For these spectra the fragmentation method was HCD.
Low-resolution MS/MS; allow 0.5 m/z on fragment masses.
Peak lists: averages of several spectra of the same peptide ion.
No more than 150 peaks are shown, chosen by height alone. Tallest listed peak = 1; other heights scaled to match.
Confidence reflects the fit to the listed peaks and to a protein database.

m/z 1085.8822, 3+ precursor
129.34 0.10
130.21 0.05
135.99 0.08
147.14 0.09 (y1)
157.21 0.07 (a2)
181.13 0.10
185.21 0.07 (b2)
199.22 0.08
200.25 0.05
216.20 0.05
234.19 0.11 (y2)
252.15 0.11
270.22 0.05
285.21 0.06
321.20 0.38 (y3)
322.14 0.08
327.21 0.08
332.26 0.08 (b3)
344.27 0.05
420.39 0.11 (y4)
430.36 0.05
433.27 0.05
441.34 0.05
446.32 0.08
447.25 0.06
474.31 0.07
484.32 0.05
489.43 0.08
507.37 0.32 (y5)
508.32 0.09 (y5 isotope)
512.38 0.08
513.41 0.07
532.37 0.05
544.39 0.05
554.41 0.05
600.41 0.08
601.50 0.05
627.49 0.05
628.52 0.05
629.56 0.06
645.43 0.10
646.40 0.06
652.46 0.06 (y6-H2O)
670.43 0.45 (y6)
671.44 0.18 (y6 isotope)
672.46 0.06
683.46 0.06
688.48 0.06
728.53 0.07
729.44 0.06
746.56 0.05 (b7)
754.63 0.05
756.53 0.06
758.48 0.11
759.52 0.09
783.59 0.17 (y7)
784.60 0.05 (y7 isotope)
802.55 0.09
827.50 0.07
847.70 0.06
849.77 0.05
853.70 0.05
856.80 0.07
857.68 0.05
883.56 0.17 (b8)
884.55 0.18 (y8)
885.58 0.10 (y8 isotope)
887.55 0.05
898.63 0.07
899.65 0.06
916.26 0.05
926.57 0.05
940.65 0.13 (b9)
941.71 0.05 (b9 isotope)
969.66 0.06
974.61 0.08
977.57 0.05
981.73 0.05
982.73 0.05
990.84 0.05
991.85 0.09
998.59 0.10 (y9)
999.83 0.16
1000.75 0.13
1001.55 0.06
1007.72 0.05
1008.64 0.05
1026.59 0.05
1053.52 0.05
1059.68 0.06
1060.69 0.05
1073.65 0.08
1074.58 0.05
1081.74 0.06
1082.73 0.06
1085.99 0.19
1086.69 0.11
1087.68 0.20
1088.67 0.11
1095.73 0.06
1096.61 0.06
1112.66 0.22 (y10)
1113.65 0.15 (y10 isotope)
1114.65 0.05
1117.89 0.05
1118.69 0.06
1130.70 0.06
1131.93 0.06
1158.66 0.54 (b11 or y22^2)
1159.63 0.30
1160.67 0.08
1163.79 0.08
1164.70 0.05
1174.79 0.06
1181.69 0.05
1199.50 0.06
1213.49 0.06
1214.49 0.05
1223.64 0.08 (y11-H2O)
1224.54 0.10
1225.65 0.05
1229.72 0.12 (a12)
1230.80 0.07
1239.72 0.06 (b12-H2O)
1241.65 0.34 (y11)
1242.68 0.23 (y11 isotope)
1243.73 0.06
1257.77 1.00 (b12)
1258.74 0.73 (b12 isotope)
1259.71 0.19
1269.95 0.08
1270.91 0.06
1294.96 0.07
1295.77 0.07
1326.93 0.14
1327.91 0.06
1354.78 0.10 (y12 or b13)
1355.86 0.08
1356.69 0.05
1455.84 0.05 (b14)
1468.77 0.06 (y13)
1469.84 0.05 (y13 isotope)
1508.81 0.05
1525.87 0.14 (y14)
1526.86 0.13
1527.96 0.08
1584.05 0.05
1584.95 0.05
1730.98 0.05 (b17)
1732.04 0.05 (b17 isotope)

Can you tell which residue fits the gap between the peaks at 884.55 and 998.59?
They sit 114.04 apart, and that matches asparagine (N) (residue mass 114.04).

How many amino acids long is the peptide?
31 amino acid residues.

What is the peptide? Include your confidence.
ALFVDSLHGFAVPTAGFGNLENNTIYSVSSK
Posterior probability: 99%
Other possibilities: none